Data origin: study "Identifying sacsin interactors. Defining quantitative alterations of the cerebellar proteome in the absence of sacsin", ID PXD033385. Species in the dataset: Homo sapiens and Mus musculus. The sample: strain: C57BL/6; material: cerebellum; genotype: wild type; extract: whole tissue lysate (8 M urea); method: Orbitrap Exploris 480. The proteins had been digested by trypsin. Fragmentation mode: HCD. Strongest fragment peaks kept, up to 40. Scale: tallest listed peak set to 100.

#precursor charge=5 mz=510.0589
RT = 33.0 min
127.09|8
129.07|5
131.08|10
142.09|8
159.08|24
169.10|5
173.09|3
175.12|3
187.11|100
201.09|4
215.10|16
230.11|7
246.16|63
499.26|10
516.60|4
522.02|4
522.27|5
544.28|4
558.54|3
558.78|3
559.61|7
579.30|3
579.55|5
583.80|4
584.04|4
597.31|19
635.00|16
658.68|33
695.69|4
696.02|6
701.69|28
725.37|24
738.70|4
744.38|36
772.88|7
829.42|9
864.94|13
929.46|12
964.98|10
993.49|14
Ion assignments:
175.12 y1
246.16 y2
499.26 y8(2+)
516.60 y12(3+)
559.61 y13(3+)
597.31 y14(3+)
635.00 y15(3+)
658.68 y16(3+)
701.69 y17(3+)
725.37 y18(3+)
744.38 y19(3+)
215.10 b2
187.11 a2
129.07 int(GA)
131.08 int(TG-CO)
159.08 int(TG)
173.09 int(AE-CO)
201.09 int(AE)
230.11 int(TGA)
Best hit: DVTGAEALLERHQEHRTEIDAR
Confidence: 0.99
Mods: none
Formula: C105H172N36O38